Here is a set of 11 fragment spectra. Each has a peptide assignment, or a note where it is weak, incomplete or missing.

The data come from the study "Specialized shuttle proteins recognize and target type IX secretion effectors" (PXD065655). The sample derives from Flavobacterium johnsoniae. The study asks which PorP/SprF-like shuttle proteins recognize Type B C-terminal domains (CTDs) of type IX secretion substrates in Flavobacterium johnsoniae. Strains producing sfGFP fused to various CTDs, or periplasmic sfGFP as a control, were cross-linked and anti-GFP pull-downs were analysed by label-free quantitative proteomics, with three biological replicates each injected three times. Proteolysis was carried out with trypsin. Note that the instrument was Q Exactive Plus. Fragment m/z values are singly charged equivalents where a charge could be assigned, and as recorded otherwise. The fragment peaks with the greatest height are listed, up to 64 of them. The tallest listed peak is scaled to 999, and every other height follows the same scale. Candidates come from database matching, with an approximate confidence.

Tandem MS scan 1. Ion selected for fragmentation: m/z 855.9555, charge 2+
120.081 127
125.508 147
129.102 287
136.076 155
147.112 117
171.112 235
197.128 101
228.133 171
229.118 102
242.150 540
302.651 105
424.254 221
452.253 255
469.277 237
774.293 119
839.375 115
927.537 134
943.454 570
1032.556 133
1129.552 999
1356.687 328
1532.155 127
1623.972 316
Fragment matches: 120.081 -> imm(F), 129.102 -> y1-H2O, 136.076 -> imm(Y), 147.112 -> y1, 171.112 -> b2, 228.133 -> internal LN, 242.150 -> b3, 452.253 -> b5-NH3, 469.277 -> b5, 943.454 -> y8, 1129.552 -> y10, 1356.687 -> y12
Proposed peptides:
1. IGALNLSVN(+0.98)GNFSYIK 0.65
2. IGALNLSVNGN(+0.98)FSYIK 0.15
3. another sequence or form 0.20
Positional isomers that this scan does not fully resolve.

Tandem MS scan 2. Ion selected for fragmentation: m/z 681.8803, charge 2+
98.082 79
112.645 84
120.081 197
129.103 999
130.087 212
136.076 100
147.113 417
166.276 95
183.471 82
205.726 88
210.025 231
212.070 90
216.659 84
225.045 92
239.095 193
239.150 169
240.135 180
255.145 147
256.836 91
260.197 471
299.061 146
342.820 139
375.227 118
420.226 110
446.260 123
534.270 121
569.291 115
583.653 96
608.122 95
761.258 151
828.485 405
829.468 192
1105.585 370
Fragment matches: 129.103 -> y1-H2O, 130.087 -> y1-NH3, 136.076 -> imm(Y), 147.113 -> y1, 239.150 -> b2-H2O, 240.135 -> b2-NH3, 260.197 -> y2, 375.227 -> y3, 420.226 -> b3, 446.260 -> y4, 534.270 -> b4, 569.291 -> internal PTAIAD, 828.485 -> y8, 1105.585 -> y10
Proposed peptides:
1. KQYNPTAIADLK selected as M+1 0.90
Calculated monoisotopic mass: 1360.7351 Da | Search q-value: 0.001 | Protein's organism: Flavobacterium johnsoniae | Order taken from the database: K1-Q2, P5-I8

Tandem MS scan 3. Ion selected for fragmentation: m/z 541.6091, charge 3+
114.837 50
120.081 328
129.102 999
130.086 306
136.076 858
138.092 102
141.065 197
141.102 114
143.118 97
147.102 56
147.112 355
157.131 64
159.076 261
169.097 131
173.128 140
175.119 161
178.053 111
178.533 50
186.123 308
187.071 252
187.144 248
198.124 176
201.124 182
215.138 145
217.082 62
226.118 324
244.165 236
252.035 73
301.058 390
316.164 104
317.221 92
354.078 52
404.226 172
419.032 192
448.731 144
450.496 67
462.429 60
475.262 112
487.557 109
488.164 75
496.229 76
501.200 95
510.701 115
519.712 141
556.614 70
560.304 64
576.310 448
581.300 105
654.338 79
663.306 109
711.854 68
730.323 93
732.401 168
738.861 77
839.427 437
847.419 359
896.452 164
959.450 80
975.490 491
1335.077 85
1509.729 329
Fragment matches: 120.081 -> imm(F), 173.128 -> a2, 175.119 -> y1, 201.124 -> b2, 404.226 -> y3, 475.262 -> y4, 576.310 -> y5, 654.338 -> y11++, 711.854 -> y12++, 732.401 -> y7, 847.419 -> y8, 975.490 -> y9, 1509.729 -> y13
Proposed peptides:
1. ISDFK(+57.02)QDGVTAQTR 0.65
2. ISD(+57.02)FKQDGVTAQTR 0.10
3. another sequence or form 0.25
Positional isomers that this scan does not fully resolve.

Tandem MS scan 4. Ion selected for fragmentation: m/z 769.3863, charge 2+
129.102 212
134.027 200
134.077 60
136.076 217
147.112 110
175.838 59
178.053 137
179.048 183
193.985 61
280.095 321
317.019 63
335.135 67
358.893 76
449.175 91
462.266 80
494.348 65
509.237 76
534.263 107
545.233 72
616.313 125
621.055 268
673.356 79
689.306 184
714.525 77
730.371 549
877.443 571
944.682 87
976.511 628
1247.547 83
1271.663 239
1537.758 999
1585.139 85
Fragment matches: 129.102 -> y1-H2O, 136.076 -> imm(Y), 147.112 -> y1, 335.135 -> b3, 449.175 -> b4, 545.233 -> b5-NH3, 673.356 -> y5, 730.371 -> y6, 877.443 -> y7, 976.511 -> y8, 1537.758 -> prec
Proposed peptides:
1. YGNNIVFGPDKE(+57.02)K 0.35
2. YGNNIVFGPD(+57.02)KEK 0.25
3. YGNNIVFGPDK(+57.02)EK 0.10
4. another sequence or form 0.30
Positional isomers that this scan does not fully resolve.

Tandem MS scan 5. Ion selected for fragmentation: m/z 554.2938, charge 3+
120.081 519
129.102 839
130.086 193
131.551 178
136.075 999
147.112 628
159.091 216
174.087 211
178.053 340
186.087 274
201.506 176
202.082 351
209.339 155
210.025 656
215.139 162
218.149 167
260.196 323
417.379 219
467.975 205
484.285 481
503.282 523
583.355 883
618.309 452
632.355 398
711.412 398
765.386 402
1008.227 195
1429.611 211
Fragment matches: 120.081 -> b2-NH3++, 129.102 -> y1-H2O, 130.086 -> y1-NH3, 147.112 -> y1, 186.087 -> internal QG, 218.149 -> y2, 484.285 -> b4, 503.282 -> y5, 583.355 -> b5, 618.309 -> y6, 711.412 -> b6, 765.386 -> y7
Proposed peptides:
1. VRDIVQGQFDN(+0.98)GLAK 0.95
Calculated monoisotopic mass: 1659.8580 Da | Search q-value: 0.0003 | Protein's organism: Flavobacterium johnsoniae | Order taken from the database: V1-I4, G7-Q8, N11-L13

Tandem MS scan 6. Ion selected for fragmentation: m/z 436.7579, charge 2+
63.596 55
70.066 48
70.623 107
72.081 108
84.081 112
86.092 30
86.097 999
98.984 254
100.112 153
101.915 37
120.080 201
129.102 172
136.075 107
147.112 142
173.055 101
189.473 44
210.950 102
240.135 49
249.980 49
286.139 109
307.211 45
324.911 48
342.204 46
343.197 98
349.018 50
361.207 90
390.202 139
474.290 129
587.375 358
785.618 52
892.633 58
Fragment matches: 72.081 -> imm(V), 84.081 -> imm(K-NH3), 86.097 -> imm(L/I), 129.102 -> y1-H2O, 147.112 -> y1, 173.055 -> b2, 286.139 -> b3, 342.204 -> internal LIS(+27.99), 343.197 -> y3-H2O, 361.207 -> y3, 474.290 -> y4, 587.375 -> y5
Proposed peptides:
1. DGLLIS(+27.99)VK 0.90
Calculated monoisotopic mass: 871.5015 Da | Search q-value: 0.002 | Protein's organism: Flavobacterium johnsoniae | Order taken from the database: D1-G2, S6-V7

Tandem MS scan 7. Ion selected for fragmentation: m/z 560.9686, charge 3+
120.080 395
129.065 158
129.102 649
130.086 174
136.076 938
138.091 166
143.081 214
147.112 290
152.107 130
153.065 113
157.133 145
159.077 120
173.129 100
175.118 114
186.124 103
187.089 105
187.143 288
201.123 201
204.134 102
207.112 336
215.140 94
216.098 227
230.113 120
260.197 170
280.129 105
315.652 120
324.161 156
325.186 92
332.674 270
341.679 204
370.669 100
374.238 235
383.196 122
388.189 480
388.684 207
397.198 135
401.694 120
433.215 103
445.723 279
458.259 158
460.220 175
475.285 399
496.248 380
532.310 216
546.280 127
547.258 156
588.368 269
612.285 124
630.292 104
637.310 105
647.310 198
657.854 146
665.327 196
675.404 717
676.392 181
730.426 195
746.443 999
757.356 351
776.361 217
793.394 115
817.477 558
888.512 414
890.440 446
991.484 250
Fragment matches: 129.102 -> y1-H2O, 130.086 -> y1-NH3, 136.076 -> imm(Y), 143.081 -> internal AA, 147.112 -> y1, 159.077 -> internal AS, 173.129 -> internal SI-CO, 187.143 -> internal IT-CO, 201.123 -> internal SI, 215.140 -> internal IT, 216.098 -> internal TN, 230.113 -> internal TQ, 260.197 -> y2, 324.161 -> b5-H2O++, 374.238 -> y3, 388.189 -> b6-H2O++, 388.684 -> b6-NH3++, 397.198 -> b6++, 458.259 -> y4-NH3, 460.220 -> b3-NH3, 475.285 -> y4, 547.258 -> b10++, 588.368 -> y5, 647.310 -> b5-H2O, 665.327 -> b5, 675.404 -> y6, 746.443 -> y7, 776.361 -> b6-NH3, 793.394 -> b6, 817.477 -> y8, 888.512 -> y9
Proposed peptides:
1. QK(+57.02)YSTQAAASITNIK 0.45
2. (+57.02)-QKYSTQAAASITNIK 0.25
3. another sequence or form 0.30
Positional isomers that this scan does not fully resolve.

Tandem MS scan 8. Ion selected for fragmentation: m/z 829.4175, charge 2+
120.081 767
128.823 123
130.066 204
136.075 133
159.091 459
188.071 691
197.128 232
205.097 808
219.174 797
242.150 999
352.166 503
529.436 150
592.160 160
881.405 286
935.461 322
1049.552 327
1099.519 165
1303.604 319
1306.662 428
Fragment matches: 120.081 -> imm(F), 159.091 -> imm(W), 205.097 -> y1, 242.150 -> b3, 352.166 -> y2, 1049.552 -> b11, 1303.604 -> y11, 1306.662 -> b13
Proposed peptides:
1. GAILPAGHFANWAFW 0.90
Calculated monoisotopic mass: 1656.8201 Da | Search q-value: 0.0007 | Specificity: one end was not made by the enzyme | Order taken from the database: G1-I3, P5-N11, W12-A13

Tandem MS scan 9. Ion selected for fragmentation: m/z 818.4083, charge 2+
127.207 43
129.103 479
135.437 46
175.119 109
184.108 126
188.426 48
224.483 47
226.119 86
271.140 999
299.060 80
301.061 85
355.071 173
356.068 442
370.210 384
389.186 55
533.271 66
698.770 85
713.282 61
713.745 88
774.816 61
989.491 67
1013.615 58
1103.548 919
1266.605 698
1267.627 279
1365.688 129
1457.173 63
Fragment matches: 129.103 -> a1, 175.119 -> y1, 271.140 -> b2, 370.210 -> b3, 533.271 -> b4, 989.491 -> y10, 1103.548 -> y12, 1266.605 -> y13, 1365.688 -> y14
Proposed peptides:
1. (+57.02)-VNVYGGGTTGQAEAVR 0.40
2. another sequence or form 0.60

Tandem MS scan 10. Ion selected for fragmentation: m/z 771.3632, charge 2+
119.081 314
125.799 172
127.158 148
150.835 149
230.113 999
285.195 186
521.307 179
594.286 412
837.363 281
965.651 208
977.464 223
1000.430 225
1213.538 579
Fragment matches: 230.113 -> b2, 594.286 -> y6, 837.363 -> y8, 1000.430 -> y9, 1213.538 -> y12
Proposed peptides:
1. TQVGGVYQN(+0.98)SSSTGR 0.85
2. another sequence or form 0.15
Calculated monoisotopic mass: 1540.7118 Da | Protein's organism: Flavobacterium johnsoniae | Order taken from the database: T1-Q2, G4-V6, Q8-N9, S10-R15

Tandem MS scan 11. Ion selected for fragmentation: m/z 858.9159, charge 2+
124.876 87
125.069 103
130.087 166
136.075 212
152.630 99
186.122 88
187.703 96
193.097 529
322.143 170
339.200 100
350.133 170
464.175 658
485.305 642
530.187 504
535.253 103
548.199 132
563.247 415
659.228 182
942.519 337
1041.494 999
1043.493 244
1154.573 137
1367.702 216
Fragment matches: 136.075 -> imm(Y), 193.097 -> a1, 322.143 -> a2, 350.133 -> b2, 464.175 -> b3, 563.247 -> b4, 1041.494 -> y8, 1154.573 -> y9, 1367.702 -> y11
Proposed peptides:
1. (+57.02)-YENVIPTINDYYR 0.20
2. YE(+57.02)NVIPTINDYYR 0.15
3. another sequence or form 0.65
Positional isomers that this scan does not fully resolve.